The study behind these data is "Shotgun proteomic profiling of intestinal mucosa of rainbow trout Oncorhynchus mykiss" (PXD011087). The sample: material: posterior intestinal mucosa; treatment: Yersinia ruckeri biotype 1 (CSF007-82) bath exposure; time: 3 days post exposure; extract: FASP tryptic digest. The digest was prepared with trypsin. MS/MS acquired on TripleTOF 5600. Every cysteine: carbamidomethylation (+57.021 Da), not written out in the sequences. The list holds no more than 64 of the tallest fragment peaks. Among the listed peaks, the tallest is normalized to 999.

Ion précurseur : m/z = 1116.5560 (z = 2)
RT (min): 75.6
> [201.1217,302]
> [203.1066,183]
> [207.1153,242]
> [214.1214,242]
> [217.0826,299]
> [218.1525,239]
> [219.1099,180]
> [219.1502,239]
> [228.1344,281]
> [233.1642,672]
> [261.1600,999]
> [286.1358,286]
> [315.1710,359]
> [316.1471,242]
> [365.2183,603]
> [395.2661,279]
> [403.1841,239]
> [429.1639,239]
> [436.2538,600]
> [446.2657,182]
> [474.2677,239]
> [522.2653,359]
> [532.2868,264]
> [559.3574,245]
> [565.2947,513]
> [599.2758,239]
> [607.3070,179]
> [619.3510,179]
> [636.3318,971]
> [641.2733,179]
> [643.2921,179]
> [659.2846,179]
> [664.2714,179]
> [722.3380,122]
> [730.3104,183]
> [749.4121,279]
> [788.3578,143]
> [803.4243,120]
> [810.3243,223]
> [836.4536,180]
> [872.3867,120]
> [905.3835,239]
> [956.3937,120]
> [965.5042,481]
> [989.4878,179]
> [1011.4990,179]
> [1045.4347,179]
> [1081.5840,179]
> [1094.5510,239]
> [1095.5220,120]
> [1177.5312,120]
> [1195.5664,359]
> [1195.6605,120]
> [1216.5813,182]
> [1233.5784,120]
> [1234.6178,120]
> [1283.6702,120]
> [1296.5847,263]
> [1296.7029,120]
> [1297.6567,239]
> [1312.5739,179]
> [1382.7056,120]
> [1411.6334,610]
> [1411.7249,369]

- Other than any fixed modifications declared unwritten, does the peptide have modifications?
  No, none.

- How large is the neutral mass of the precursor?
  Computed: 2231.097 Da. Method: (m/z − 1.00728) × 2.

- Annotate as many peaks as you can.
  218.1525 -> y2, 365.2183 -> y3, 436.2538 -> y4, 565.2947 -> y5, 636.3318 -> y6, 749.4121 -> y7, 836.4536 -> y8, 965.5042 -> y9, 1094.5510 -> y10, 1195.5664 -> y11, 1411.6334 -> y13, 261.1600 -> b2, 474.2677 -> b5, 201.1217 -> y2-NH3, 233.1642 -> a2, 217.0826 -> int(DT), 219.1099 -> int(AF), 228.1344 -> int(GGL)

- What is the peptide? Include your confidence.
  LFVGGLSFDTTEESLAEAFAK [99%]

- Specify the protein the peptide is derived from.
  RRM domain-containing protein (GSONMT00020124001, A0A060XI29), residues 7 to 27; it is shared, with other genes numbering 5.

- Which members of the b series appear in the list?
  b2 and b5.